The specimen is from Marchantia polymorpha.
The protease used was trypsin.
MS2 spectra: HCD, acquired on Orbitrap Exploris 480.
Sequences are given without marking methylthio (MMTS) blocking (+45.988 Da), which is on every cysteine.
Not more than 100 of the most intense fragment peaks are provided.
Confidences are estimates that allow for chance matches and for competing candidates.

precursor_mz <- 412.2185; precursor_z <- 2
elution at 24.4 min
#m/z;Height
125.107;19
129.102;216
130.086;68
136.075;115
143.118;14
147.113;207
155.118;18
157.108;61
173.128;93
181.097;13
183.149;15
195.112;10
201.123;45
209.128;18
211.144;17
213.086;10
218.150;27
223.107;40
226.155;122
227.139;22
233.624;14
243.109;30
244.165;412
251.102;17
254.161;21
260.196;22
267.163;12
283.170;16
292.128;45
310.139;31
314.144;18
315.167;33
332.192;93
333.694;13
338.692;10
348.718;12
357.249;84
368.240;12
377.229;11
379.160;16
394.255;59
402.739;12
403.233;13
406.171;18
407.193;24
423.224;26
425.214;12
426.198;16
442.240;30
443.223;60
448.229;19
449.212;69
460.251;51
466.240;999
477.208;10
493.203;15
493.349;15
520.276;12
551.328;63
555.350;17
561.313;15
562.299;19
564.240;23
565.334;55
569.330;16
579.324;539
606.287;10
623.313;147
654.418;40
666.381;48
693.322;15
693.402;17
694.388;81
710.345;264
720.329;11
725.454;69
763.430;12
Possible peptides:
* LSYQNAK [0.99]
Elemental formula: C36H58N10O12
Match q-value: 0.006
Peak assignments: 710.345 y6 | 129.102 y1-18 | 147.113 y1 | 623.313 y5 | 136.075 immonium Y | 332.192 y3 | 173.128 a2 | 130.086 y1-17 | 443.223 y4-17 | 460.251 y4 | 201.123 b2 | 315.167 y3-17 | 442.240 y4-18 | 218.150 y2 | 406.171 int YQN | 314.144 int QNA | 379.160 int SYQ | 493.203 int SYQN | 693.322 y6-17 | 606.287 b5 | 477.208 int YQNA
Likely co-fragmented peptide: RPPDLPK (2+, m/z 411.74): 244.165 y2 | 254.161 b2 | 357.249 y3 | 466.240 b4 | 569.330 y5 | 579.324 b5 | 666.381 y6